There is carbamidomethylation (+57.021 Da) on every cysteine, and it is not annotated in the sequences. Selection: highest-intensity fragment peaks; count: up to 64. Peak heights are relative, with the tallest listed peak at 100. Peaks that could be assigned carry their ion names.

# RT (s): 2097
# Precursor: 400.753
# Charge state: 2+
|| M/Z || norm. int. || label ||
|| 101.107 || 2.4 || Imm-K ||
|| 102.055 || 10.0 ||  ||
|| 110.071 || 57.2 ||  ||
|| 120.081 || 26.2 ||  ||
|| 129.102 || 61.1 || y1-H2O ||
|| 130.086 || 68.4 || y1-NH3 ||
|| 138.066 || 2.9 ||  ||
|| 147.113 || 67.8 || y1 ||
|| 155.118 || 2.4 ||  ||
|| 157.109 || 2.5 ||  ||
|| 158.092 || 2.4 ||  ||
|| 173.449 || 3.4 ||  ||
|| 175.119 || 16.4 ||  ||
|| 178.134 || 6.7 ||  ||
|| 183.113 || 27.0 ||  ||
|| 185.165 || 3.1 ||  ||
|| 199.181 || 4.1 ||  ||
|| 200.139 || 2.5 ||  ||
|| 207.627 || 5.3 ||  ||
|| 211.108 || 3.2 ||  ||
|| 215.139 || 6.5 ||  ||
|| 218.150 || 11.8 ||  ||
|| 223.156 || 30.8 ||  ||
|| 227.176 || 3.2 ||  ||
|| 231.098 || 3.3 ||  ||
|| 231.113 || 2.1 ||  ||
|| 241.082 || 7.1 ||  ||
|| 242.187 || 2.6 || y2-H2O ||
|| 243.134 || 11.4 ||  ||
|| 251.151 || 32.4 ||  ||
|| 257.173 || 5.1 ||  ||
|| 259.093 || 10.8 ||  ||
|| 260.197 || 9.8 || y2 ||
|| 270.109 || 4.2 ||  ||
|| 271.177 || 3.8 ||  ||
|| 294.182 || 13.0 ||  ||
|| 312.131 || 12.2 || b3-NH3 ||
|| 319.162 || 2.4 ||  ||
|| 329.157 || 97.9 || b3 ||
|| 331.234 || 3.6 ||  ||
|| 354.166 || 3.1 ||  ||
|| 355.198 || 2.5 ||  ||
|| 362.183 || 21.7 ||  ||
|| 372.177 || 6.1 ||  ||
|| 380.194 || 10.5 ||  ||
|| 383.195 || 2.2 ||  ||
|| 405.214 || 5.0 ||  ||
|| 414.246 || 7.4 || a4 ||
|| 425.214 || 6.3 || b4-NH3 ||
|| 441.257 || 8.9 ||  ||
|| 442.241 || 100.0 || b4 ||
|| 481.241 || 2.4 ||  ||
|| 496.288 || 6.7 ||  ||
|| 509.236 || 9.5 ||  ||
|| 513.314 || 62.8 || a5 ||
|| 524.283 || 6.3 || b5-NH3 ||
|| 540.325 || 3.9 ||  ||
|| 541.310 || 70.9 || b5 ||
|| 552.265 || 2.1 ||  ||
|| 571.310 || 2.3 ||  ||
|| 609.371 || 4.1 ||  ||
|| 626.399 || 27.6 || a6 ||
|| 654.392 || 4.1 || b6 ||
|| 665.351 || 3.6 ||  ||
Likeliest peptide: RGDIVIK
Estimated confidence: fairly confident
Mods: none
Chemical formula: C35H65N11O10
Monoisotopic mass: 799.4916 Da
Explained intensity: 59%
Bonds covered: 4 of 6

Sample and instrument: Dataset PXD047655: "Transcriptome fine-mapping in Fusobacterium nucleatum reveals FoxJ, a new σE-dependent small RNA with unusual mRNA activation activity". Sample from Fusobacterium nucleatum subsp. nucleatum ATCC 23726. Sample conditions: strain: ATCC 23726; material: cells; genome: NZ_CP028109.1. Proteins were cut into peptides with trypsin. Data were collected with HCD fragmentation on Orbitrap Fusion.